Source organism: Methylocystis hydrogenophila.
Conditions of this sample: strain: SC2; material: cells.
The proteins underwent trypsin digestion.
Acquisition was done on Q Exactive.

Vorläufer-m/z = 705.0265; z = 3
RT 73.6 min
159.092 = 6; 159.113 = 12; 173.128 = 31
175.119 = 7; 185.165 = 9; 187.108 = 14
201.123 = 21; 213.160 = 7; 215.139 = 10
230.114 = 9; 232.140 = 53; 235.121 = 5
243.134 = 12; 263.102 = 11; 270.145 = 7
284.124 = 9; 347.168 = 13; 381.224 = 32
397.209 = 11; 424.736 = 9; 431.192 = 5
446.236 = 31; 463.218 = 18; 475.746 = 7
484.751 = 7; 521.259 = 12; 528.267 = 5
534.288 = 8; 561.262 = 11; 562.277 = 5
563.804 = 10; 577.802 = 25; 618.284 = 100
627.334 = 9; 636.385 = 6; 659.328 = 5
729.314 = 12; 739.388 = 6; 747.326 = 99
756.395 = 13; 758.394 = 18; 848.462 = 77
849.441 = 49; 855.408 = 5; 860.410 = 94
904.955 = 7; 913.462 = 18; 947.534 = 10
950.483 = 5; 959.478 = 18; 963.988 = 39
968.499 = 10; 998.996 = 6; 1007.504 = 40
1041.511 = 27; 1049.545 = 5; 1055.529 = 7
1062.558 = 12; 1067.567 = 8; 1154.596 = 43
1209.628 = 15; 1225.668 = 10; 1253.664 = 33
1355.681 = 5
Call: VSTQWRPGELVLEGDVDGR
Confidence: 99%
Elemental formula: C91H145N27O31
Matched intensity: 74%
Backbone bonds with an ion: 16 of 18
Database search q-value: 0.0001
Measured neutral mass: 2112.058 Da
Order not shown by the fragments: P7-E9
Annotated peaks: 159.092 = imm(W), 159.113 = a2, 175.119 = y1, 185.165 = internal LV-CO, 187.108 = b2, 213.160 = internal LV, 215.139 = internal EL-CO, 230.114 = internal TQ, 232.140 = y2, 243.134 = internal EL, 270.145 = b3-H2O, 284.124 = internal PGE, 347.168 = y3, 397.209 = internal PGEL, 446.236 = y4, 521.259 = b9++, 528.267 = y10-NH3++, 561.262 = y5, 577.802 = b10++, 618.284 = y6, 627.334 = b11++, 729.314 = y7-H2O, 739.388 = b13-H2O++, 747.326 = y7, 756.395 = y14++, 758.394 = b6, 849.441 = y15++, 860.410 = y8, 904.955 = y16-NH3++, 913.462 = y16++, 959.478 = y9, 963.988 = y17++, 998.996 = y18-NH3++, 1007.504 = y18++, 1041.511 = b9, 1055.529 = y10-NH3, 1154.596 = b10, 1225.668 = a11, 1253.664 = b11, 1355.681 = y13
Likely co-fragmented peptide: SIFDVPDAALPHK/2 at m/z 705.38, with 201.123 = b2, 381.224 = y3, 463.218 = b4, 636.385 = y6, 848.462 = y8, 947.534 = y9, 1062.558 = y10, 1209.628 = y11